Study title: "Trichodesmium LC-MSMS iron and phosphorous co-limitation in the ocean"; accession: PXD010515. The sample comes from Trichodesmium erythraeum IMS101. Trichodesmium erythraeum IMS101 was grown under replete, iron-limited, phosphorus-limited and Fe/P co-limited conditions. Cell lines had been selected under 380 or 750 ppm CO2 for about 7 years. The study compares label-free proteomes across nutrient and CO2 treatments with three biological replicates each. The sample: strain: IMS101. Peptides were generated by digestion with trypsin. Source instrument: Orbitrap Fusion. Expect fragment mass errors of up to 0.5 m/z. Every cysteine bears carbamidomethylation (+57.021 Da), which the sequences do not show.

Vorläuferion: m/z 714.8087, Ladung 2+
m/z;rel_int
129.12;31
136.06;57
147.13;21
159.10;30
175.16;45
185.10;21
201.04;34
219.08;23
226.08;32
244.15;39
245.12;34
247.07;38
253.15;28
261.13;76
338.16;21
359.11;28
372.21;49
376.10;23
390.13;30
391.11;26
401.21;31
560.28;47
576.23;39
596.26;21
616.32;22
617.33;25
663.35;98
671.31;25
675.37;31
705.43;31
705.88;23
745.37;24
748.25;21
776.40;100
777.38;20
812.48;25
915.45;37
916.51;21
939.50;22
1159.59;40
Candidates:
  MDENYLSWENK, probability 99%
Molecular formula: C62H89N15O22S
Precursor error: +0.1 ppm
Intensity explained: 55%
Protein's organism: Trichodesmium erythraeum
Order not shown by the fragments: M1-D2
What each peak is:
m/z 129.12: y1-18
m/z 136.06: Y immonium
m/z 147.13: y1
m/z 159.10: W immonium
m/z 219.08: a2
m/z 244.15: y2-17
m/z 247.07: b2
m/z 261.13: y2
m/z 359.11: b3-17
m/z 372.21: y3-18
m/z 376.10: b3
m/z 390.13: y3
m/z 576.23: y4
m/z 663.35: y5
m/z 705.88: p-18(2+)
m/z 748.25: b6-18
m/z 776.40: y6
m/z 777.38: y6 iso1
m/z 939.50: y7